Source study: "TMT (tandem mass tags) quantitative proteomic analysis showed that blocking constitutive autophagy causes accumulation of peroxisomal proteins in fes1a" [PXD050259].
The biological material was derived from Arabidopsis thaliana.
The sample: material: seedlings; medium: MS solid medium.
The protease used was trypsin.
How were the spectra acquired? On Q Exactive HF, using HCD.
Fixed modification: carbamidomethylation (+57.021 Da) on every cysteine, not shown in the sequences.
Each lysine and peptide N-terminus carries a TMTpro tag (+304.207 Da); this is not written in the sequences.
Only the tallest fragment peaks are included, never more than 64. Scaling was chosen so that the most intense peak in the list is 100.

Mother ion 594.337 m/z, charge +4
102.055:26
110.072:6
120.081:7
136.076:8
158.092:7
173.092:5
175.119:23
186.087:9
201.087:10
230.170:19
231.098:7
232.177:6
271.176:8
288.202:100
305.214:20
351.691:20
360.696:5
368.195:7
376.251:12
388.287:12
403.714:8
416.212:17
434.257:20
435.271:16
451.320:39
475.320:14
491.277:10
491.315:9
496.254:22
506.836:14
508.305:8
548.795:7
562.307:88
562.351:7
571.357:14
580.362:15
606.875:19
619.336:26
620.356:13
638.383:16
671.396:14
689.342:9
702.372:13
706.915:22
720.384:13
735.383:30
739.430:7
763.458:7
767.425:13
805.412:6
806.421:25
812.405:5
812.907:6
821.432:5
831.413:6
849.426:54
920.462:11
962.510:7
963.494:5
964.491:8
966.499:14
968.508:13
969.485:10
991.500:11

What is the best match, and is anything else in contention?
EGQTEIAEAEKEK, almost certain, 99%

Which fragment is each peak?
  849.43 b5
  451.32 y1
  102.06 immonium E
  619.34 b3
  706.92 y7++
  305.21 whole tag
  434.26 b1
  606.88 y5++
  580.36 y2
  506.84 y3++
  671.40 y6++
  571.36 y4++
  720.38 b4
  702.37 b4-H2O
  491.28 b2
  562.35 y2-H2O
  962.51 b6
  763.46 y8++
  831.41 b5-H2O
  821.43 a5

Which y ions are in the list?
y1, y2, y3, y4, y5, y6, y7 and y8.

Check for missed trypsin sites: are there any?
1, C-terminal to K11.